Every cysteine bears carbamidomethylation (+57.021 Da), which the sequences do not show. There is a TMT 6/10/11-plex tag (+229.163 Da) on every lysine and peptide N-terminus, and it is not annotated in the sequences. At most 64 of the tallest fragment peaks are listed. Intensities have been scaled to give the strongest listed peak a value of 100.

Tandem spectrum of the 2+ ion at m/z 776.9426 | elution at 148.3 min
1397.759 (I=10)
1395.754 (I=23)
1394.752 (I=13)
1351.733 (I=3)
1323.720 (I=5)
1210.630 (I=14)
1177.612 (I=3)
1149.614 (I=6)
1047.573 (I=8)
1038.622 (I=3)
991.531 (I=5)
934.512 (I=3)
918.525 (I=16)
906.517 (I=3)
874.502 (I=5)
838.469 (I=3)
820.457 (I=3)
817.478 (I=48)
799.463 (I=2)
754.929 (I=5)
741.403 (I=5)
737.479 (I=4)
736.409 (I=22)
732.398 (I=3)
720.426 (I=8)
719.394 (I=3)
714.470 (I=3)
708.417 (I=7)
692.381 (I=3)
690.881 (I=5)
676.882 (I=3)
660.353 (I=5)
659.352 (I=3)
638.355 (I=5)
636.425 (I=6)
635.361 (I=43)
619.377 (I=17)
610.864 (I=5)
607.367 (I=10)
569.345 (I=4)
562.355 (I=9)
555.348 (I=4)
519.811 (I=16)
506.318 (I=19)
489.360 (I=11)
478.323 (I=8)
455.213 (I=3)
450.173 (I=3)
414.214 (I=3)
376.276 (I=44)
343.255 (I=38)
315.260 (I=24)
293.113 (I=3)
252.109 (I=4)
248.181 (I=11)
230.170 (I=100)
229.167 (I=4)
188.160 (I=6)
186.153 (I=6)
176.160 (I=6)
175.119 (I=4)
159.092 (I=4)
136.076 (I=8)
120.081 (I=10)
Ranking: {"LYETPTGWK": "99%"}
Mods: only the fixed ones
Calculated mass: 1551.8703 Da
Mass error: +0.2 ppm
Share of listed intensity explained: 68%
Bond coverage: 8 of 8
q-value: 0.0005
From protein: Phosphoglucomutase-1 (PGM1, P36871)
Location: 352-360
Taxon: Homo sapiens
Precursor neutral mass: 1551.871 Da
Stretches of unproven order: none
Assigned peaks: {"y1": 376.276, "y2": 562.355, "y3": 619.377, "y4": 720.426, "y5": 817.478, "y6": 918.525, "y7": 1047.573, "y8": 1210.630, "b1": 343.255, "b2": 506.318, "b3": 635.361, "b4": 736.409, "b6": 934.512, "b7": 991.531, "b8": 1177.612, "y5-H2O": 799.463, "a1": 315.260, "a2": 478.323, "a3": 607.367, "a4": 708.417, "a6": 906.517, "a8": 1149.614, "int(YE)": 293.113, "Y immonium": 136.076, "W immonium": 159.092, "whole tag": 230.170}

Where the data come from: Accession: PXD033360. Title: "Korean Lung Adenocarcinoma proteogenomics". Sample: Homo sapiens. The sample: material: lung tissue; clinical group: never-smoker lung adenocarcinoma without EGFR or ALK alteration; extract: tryptic peptides, high-pH reversed-phase fraction, global proteome; fraction: 12. Proteolysis was carried out with trypsin. Acquisition: HCD on Q Exactive.